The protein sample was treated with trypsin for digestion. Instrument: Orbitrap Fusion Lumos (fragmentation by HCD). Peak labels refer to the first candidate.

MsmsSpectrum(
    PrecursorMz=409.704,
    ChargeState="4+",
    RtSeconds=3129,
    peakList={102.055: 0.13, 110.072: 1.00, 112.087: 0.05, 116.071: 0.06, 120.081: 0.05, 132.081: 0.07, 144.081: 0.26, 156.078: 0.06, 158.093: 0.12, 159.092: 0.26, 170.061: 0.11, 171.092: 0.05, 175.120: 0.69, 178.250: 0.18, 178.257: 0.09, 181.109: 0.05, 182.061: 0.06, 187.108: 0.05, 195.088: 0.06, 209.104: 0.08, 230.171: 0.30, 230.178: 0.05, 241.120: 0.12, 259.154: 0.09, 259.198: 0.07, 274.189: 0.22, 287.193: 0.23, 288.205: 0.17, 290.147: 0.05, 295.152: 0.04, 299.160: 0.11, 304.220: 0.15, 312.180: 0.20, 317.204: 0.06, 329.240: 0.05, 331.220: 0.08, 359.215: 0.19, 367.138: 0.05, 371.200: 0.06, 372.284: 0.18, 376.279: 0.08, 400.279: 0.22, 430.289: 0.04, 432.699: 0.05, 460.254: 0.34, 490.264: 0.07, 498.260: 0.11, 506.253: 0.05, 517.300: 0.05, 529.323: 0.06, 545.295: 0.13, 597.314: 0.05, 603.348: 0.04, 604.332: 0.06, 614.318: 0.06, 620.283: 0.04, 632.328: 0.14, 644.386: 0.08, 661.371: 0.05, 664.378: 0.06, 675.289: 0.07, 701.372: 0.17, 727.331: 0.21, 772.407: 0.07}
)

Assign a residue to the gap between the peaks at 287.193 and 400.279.
A residue mass of 113.084, that of leucine or isoleucine (L/I), matches the observed gap of 113.086.

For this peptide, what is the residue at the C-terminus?
Arginine, written R.

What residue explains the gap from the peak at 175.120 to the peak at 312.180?
Subtraction gives 137.060, which matches the residue mass of histidine (H) (137.059).

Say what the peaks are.
imm E 102.055, imm H 110.072, imm R-NH3 112.087, y1-NH3 158.093, imm W 159.092, y1 175.120, int AH-CO 181.109, int HG 195.088, int AH 209.104, tag ion 230.171, y3-NH3++ 241.120, a1 259.198, b1 287.193, y2-NH3 295.152, y2 312.180, int HGGD 367.138, a2 372.284, b2 400.279, y7++ 432.699, y3 498.260, b3 529.323, b5 701.372, y6 727.331, b6 772.407

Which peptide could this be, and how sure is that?
(+229.16)-GIEGDAHGGDWHR (very strong, 99%)